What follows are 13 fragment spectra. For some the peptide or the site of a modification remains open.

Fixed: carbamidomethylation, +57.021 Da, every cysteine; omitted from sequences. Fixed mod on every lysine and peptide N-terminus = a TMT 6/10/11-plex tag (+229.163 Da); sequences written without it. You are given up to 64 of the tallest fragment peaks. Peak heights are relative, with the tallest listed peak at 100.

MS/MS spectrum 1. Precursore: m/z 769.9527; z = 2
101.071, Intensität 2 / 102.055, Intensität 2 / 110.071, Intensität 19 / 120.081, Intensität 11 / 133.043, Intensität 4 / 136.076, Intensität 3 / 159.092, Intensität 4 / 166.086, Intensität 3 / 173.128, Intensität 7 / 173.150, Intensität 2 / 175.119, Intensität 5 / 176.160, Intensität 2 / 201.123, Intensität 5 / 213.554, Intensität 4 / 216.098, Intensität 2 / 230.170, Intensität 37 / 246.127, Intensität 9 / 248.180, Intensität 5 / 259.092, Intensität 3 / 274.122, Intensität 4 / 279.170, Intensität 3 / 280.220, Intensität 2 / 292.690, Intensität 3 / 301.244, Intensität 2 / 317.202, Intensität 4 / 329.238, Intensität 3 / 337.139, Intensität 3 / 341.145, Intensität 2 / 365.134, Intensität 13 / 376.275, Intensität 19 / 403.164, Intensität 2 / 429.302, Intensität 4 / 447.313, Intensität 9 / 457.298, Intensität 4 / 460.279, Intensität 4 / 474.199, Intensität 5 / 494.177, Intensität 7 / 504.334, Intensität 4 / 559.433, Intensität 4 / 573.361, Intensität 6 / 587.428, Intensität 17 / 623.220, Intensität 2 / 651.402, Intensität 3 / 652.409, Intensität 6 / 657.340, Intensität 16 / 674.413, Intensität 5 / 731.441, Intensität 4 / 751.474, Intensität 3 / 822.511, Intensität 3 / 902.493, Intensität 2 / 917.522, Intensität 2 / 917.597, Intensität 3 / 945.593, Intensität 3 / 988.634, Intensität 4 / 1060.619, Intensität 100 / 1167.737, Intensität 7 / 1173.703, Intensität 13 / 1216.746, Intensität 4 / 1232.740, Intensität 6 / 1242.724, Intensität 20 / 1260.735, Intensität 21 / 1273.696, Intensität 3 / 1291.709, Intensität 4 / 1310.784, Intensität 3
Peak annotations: none
Likeliest peptide: none found

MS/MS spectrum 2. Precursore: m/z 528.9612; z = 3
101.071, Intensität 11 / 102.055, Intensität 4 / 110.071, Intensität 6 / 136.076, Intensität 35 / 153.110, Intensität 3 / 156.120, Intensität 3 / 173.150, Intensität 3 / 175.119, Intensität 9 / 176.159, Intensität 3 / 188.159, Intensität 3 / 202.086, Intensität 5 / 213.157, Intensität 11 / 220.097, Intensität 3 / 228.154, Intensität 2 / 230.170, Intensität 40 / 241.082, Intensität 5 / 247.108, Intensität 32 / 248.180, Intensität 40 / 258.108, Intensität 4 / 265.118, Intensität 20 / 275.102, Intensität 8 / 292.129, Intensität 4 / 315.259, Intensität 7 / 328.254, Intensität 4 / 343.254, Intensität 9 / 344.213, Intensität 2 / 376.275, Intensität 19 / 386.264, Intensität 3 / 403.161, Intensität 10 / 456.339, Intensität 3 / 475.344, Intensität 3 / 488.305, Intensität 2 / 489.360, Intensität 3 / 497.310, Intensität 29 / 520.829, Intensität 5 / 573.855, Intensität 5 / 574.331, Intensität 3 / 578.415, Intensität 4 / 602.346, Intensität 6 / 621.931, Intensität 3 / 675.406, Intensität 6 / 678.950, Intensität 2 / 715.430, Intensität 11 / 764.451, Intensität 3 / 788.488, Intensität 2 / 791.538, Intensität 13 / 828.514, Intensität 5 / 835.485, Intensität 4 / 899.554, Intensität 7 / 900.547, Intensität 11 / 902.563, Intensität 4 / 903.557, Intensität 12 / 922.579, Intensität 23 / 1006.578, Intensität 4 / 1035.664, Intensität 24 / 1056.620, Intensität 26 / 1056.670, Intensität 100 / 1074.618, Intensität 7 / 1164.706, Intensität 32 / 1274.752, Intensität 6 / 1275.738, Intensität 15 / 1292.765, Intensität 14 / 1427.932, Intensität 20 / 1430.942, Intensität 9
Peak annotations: none
Likeliest peptide: no reliable match

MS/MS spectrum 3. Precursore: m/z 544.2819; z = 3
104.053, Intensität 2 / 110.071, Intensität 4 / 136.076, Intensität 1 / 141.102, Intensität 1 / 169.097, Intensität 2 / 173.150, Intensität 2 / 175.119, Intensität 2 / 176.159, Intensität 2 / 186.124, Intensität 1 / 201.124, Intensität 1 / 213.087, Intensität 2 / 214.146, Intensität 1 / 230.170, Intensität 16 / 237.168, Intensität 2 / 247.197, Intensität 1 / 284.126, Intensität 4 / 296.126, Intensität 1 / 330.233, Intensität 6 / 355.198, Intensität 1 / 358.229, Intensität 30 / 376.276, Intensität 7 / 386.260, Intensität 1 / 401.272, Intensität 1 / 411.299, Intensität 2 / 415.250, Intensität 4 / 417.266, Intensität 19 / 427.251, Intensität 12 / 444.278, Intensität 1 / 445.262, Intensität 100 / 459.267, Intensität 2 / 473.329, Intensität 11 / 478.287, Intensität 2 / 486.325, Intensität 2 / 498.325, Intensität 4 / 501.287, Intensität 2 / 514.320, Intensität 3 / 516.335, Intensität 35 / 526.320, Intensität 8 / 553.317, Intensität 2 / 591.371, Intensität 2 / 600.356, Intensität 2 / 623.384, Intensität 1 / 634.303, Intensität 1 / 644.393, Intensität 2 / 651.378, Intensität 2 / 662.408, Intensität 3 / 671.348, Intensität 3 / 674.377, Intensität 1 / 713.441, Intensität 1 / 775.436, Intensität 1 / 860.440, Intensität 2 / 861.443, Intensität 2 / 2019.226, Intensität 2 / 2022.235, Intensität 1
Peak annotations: none
Likeliest peptide: none found

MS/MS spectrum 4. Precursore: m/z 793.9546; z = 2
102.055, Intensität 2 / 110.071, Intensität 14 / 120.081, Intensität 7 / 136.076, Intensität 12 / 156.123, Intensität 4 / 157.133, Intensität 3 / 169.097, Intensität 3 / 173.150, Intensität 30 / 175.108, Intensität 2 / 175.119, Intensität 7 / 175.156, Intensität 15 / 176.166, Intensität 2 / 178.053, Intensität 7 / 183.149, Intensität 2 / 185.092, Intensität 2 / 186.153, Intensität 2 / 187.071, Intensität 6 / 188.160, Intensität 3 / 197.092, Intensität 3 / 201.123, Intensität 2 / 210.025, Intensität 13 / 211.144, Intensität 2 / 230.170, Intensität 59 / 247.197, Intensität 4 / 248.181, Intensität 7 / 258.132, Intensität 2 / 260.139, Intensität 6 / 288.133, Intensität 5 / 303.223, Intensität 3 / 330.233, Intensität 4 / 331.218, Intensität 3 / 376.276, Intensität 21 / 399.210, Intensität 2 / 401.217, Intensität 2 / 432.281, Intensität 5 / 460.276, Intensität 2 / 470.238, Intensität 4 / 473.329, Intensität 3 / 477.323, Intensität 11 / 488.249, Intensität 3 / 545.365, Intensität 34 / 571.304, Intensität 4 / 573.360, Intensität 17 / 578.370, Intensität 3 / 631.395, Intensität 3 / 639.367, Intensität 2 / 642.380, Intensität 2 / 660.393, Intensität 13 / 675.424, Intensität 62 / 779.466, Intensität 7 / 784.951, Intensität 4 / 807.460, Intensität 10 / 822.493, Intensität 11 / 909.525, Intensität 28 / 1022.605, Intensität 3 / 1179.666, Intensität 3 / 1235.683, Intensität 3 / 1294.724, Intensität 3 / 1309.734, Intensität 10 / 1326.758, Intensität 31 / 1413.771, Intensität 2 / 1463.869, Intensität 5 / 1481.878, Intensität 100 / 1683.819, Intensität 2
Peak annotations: none
Likeliest peptide: no peptide assigned

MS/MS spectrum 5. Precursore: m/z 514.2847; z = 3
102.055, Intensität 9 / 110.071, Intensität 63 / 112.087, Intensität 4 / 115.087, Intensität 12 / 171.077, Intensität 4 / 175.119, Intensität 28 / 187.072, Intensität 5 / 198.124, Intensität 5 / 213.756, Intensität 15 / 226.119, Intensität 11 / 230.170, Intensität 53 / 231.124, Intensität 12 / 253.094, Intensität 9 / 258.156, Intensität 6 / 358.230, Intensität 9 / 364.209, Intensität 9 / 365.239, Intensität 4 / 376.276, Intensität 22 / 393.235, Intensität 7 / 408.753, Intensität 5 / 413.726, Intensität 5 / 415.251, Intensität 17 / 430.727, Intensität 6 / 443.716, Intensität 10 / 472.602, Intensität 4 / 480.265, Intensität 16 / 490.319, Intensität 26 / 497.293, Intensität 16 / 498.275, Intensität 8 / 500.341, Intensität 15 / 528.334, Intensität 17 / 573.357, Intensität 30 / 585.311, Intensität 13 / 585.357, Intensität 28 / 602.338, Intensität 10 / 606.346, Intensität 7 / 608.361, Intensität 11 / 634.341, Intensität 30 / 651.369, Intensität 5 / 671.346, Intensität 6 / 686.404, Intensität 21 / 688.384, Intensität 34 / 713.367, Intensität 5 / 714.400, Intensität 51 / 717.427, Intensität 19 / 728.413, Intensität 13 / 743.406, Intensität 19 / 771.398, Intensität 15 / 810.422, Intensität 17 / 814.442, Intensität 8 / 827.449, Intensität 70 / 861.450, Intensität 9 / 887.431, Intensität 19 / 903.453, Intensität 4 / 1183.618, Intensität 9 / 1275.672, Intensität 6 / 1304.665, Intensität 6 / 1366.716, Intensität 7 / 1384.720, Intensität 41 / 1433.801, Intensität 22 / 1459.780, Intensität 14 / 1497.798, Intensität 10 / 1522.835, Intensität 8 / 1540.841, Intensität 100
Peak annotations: none
Likeliest peptide: unidentified

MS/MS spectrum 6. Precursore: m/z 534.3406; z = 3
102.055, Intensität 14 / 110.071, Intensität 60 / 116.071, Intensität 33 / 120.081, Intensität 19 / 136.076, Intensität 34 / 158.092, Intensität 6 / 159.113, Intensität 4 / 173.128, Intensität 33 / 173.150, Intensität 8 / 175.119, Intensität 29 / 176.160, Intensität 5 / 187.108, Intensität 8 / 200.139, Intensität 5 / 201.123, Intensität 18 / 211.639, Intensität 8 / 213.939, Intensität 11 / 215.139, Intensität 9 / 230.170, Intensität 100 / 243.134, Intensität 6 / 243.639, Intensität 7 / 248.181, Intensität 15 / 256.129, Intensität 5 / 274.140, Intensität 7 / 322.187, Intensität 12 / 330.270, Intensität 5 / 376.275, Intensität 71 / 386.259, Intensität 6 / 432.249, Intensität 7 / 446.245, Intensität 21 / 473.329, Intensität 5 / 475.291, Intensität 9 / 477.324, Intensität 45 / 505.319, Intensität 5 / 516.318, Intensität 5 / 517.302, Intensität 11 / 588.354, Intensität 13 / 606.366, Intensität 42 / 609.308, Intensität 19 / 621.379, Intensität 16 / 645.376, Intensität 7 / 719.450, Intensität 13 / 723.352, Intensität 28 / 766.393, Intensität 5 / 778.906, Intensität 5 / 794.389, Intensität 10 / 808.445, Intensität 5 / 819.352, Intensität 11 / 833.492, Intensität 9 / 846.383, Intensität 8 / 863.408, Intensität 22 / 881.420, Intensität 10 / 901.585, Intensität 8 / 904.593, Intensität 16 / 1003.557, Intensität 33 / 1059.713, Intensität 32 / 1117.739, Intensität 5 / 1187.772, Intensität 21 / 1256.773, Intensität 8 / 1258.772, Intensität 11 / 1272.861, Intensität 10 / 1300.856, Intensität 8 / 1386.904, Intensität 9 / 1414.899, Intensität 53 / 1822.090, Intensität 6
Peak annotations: none
Likeliest peptide: unknown

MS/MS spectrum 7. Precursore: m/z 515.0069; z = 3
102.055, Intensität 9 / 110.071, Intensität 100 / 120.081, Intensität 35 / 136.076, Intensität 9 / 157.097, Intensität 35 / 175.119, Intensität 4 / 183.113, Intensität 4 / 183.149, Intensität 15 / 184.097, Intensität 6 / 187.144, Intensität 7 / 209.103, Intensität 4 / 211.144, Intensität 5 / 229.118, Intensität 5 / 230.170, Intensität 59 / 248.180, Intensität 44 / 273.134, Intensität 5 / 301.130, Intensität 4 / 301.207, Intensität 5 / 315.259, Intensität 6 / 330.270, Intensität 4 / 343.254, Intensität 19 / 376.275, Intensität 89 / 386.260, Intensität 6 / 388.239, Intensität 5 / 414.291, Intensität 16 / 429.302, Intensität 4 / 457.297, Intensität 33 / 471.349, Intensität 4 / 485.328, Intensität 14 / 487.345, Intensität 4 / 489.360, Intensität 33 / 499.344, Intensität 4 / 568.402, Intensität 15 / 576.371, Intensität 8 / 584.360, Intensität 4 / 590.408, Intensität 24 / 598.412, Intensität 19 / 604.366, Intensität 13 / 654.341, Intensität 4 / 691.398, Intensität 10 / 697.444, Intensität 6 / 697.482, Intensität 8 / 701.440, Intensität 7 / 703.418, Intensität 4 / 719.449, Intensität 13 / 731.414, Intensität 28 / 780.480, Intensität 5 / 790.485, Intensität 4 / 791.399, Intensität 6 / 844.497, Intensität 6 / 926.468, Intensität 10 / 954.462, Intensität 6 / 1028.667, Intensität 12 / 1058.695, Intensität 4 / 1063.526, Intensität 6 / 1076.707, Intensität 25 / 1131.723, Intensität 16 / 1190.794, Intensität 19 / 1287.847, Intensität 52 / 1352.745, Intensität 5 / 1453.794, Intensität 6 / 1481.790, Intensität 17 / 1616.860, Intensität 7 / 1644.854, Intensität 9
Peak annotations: none
Likeliest peptide: unknown

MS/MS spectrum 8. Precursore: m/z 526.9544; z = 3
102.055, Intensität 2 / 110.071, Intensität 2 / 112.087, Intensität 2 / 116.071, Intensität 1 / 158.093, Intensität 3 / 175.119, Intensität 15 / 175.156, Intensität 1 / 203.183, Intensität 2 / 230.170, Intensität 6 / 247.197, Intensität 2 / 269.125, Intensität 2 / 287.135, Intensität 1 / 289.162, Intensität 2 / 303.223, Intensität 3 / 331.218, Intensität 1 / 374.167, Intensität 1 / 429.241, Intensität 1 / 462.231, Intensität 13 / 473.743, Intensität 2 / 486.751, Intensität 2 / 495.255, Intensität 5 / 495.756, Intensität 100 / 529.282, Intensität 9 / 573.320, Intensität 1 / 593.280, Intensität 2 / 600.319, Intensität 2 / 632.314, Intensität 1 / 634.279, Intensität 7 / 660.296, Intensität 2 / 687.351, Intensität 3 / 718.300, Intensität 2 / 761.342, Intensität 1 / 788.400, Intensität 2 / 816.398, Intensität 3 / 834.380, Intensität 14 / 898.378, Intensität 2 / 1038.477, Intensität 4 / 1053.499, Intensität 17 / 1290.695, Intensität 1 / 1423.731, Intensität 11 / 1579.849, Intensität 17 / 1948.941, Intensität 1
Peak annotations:
- 175.119: y1
- 289.162: y2
- 1290.695: b8
- 158.093: y1-NH3
- 331.218: a1
- 102.055: Imm-E
- 112.087: Imm-R-NH3
- 230.170: tag ion
Likeliest peptide: EASEASKENR (toss-up, 40%)

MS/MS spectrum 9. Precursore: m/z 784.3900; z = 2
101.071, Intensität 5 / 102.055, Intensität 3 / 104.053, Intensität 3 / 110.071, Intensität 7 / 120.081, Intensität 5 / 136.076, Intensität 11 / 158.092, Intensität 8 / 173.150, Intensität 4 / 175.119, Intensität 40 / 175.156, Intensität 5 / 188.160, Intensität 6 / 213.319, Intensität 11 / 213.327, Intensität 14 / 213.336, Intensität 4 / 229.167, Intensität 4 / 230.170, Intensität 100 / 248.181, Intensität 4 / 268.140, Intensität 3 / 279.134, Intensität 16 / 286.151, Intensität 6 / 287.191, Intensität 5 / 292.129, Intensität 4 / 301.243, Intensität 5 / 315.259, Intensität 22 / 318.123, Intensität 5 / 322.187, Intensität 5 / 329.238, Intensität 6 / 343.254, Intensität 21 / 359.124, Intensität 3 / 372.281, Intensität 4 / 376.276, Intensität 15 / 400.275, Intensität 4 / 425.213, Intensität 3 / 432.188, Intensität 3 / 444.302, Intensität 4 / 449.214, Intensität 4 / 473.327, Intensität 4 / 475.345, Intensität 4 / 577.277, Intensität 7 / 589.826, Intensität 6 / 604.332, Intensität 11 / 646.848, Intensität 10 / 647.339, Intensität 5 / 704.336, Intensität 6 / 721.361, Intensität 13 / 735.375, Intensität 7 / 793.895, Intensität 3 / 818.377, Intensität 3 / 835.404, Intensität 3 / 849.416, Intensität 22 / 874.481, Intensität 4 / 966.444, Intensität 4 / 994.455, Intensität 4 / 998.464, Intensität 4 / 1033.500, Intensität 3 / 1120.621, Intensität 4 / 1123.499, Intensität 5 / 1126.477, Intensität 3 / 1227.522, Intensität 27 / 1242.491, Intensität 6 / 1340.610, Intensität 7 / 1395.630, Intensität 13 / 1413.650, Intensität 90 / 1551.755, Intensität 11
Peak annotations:
- 175.119: y1
- 287.191: b1
- 400.275: b2
- 604.332: b4
- 735.375: b5
- 158.092: y1-NH3
- 372.281: a2
- 102.055: Imm-E
- 104.053: Imm-M
- 230.170: tag ion
Likeliest peptide: GLM[+15.9949]GMCVNERR (likely, 75%)

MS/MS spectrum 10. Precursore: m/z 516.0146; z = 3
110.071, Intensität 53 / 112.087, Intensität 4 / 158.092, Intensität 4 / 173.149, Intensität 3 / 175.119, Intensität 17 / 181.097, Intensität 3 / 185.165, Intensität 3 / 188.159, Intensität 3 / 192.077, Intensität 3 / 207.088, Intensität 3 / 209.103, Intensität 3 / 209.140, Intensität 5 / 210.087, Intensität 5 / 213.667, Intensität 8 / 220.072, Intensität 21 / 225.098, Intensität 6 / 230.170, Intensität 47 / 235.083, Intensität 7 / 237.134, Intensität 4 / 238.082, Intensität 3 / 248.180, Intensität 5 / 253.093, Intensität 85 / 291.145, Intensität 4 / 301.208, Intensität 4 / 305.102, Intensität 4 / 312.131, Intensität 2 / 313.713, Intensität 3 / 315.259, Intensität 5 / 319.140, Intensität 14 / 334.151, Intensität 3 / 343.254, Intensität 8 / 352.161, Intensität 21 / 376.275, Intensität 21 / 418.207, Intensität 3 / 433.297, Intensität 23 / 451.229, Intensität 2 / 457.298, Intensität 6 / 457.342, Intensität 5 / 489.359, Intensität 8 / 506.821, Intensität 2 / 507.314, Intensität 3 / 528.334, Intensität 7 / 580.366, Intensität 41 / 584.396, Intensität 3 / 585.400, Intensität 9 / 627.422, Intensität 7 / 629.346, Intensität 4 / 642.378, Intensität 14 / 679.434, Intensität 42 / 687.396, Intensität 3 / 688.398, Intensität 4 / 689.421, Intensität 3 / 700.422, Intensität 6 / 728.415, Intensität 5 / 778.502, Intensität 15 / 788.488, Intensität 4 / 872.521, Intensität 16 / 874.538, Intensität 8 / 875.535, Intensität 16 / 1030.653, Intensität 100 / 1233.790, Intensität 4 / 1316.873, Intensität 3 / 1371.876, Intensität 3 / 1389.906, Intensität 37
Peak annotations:
- 376.275: y1
- 489.359: y2
- 301.208: b1
- 230.170: tag ion
Likeliest peptide: AIQTKGIK (long shot, 25%)

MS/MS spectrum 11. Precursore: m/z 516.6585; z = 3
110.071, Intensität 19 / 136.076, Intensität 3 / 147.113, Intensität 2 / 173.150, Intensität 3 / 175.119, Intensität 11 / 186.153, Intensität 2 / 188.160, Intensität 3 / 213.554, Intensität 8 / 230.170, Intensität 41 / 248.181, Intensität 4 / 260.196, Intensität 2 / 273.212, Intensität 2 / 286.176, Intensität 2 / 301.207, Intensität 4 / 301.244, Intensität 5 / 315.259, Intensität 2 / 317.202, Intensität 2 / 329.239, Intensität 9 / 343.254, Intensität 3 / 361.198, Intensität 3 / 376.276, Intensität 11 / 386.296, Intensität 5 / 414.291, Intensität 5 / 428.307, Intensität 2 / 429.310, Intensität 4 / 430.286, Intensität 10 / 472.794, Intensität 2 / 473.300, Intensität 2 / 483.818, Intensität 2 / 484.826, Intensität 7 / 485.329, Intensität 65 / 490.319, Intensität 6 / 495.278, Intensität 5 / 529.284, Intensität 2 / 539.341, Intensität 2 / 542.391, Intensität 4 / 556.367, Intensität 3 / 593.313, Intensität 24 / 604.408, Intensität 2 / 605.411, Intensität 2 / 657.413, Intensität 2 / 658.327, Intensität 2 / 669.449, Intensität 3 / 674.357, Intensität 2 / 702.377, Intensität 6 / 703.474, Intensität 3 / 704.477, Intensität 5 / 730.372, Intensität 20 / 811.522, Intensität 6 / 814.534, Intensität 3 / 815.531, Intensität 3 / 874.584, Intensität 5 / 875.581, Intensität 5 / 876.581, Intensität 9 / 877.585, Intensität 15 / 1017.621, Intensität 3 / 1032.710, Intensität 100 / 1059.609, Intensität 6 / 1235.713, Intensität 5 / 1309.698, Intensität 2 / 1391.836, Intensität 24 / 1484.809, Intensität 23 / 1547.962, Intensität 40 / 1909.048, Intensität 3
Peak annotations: none
Likeliest peptide: unidentified

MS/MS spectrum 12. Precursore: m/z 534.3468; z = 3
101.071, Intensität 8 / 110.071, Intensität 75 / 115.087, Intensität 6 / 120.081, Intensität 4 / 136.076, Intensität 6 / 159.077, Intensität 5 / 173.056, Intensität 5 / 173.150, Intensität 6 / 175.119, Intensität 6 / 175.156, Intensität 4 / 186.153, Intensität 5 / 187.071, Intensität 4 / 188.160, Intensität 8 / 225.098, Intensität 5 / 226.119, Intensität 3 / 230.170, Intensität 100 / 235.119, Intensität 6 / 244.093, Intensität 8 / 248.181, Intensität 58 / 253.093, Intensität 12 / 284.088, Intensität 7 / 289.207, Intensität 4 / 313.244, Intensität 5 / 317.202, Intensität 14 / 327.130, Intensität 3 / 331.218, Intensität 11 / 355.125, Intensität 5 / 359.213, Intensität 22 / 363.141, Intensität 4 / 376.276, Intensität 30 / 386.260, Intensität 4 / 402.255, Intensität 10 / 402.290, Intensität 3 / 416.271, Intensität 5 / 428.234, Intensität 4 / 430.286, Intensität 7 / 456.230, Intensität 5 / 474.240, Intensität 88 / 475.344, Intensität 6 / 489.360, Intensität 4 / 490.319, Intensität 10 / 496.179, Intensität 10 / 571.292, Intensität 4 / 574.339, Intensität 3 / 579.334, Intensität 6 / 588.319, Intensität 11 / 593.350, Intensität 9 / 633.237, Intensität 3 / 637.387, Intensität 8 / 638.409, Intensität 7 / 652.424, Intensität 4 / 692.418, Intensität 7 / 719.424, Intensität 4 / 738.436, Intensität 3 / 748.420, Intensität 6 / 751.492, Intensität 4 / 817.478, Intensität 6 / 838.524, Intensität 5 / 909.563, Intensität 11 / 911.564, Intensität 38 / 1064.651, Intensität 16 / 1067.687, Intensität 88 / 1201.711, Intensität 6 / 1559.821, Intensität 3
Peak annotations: none
Likeliest peptide: none found

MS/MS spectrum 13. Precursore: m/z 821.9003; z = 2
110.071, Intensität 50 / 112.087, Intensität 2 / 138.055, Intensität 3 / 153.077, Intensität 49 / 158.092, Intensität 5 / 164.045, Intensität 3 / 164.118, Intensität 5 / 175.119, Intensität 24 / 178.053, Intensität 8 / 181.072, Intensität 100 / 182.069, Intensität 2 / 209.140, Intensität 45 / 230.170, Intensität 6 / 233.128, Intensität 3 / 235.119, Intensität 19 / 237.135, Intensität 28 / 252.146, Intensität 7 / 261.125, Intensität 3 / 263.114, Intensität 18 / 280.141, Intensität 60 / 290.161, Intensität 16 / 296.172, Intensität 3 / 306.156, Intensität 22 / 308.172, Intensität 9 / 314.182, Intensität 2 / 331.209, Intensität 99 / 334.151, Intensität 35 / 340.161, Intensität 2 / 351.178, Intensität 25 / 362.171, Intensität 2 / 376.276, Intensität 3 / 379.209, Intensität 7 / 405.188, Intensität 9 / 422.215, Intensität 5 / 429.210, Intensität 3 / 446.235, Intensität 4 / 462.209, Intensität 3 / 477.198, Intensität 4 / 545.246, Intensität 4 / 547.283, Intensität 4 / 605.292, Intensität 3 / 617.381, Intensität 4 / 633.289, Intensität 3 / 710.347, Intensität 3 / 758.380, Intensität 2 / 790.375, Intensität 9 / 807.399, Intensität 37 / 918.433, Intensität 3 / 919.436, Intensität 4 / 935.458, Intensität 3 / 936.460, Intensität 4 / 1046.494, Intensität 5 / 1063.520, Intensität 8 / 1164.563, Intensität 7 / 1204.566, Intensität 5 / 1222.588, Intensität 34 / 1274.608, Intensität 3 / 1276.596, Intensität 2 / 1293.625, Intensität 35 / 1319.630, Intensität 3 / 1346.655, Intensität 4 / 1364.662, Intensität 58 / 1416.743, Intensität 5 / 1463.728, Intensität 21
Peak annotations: none
Likeliest peptide: unidentified

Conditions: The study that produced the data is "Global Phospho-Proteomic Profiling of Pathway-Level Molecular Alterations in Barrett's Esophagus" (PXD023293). Taxon: Homo sapiens. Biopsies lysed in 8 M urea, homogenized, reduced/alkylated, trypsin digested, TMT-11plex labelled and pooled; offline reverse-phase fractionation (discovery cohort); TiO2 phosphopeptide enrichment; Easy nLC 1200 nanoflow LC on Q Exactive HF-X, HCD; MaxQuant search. Enzymatic digestion was performed using trypsin. The mass spectrometer used for acquisition was Q Exactive HF-X. Processing: isotope clusters collapsed and converted to charge 1; other peaks left as measured.